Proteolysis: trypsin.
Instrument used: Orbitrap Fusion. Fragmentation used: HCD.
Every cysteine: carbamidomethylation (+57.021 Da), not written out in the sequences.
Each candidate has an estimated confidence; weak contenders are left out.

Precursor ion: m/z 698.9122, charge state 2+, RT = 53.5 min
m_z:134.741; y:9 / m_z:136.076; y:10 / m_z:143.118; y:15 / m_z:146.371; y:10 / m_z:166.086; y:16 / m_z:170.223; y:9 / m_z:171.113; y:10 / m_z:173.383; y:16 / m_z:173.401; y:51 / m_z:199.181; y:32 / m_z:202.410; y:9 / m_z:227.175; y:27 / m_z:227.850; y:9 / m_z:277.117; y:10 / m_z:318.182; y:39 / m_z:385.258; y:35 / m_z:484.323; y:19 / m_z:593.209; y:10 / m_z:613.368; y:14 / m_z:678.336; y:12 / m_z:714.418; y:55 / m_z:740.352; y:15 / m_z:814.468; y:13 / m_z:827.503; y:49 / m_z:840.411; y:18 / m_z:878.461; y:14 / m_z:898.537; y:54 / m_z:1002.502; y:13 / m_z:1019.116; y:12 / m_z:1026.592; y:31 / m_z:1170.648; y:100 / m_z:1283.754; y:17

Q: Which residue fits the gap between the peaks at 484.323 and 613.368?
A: Here the gap is 129.045, a match for glutamate (E) with its residue mass of 129.043.

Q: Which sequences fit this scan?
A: {"ILGSQALTEVPIR": 0.99}

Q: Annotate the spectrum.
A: 143.118 -> LG-CO internal, 171.113 -> LG internal, 199.181 -> a2, 227.175 -> b2, 385.258 -> y3, 484.323 -> y4, 613.368 -> y5, 714.418 -> y6, 827.503 -> y7, 898.537 -> y8, 1026.592 -> y9, 1170.648 -> y11, 1283.754 -> y12